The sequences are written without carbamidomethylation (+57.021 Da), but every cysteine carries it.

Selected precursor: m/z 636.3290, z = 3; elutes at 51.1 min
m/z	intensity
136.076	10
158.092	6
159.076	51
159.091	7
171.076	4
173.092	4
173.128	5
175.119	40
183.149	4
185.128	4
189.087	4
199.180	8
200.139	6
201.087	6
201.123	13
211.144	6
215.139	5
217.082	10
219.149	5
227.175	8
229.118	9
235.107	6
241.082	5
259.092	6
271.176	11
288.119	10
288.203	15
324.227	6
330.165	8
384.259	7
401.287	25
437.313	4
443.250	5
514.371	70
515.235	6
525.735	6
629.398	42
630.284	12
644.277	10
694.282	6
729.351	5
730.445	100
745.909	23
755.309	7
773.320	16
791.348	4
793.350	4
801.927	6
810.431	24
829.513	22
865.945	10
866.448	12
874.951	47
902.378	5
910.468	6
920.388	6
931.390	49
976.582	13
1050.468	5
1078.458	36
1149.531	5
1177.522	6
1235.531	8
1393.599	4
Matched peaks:
175.119 y1 +R
288.203 y2 +I
401.287 y3 +L
514.371 y4 +I
629.398 y5 +D
730.445 y6 +T
829.513 y7 +V
976.582 y8 +F
745.909 y12(2+)
810.431 y13(2+) +E
874.951 y14(2+) +E
910.468 y15(2+) +A
159.076 b2 +SA
288.119 b3 +E
630.284 b6 +EGR
931.390 b8 +WD
1078.458 b9 +F
1177.522 b10 +V
1393.599 b12 +TD
158.092 y1-17
271.176 y2-17
384.259 y3-17
865.945 y14-18(2+)
1050.468 a9
1149.531 a10
173.092 internal-AE-28
173.128 internal-VT-28
189.087 internal-TD-28
199.180 internal-IL-28
201.087 internal-AE
201.123 internal-VT
217.082 internal-TD
227.175 internal-IL
229.118 internal-DI
241.082 internal-EE-18
259.092 internal-EE
330.165 internal-TDI
443.250 internal-TDIL
515.235 internal-GRWD
159.091 imm. W
866.448 y14-18(2+) M+1
Peptide candidates:
* SAEEGRWDFVTDILIR 99%
Modifications: none
Calculated mass: 1905.9585 Da
Error: +3.5 ppm
Explained intensity: 84%
Observed mass: 1905.965 Da
Order taken from the database: G5-R6, W7-D8

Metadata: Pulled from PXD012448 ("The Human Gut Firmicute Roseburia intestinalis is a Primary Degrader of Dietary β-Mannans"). The biological source of the sample is Roseburia intestinalis L1-82. Conditions of this sample: strain: L1-82; genome: PRJNA30005; medium: YCFA with 0.5% glucose; time: mid-exponential phase. Digestion of the proteins employed trypsin. Mass spectrometer: Q Exactive. Fragmentation method: HCD.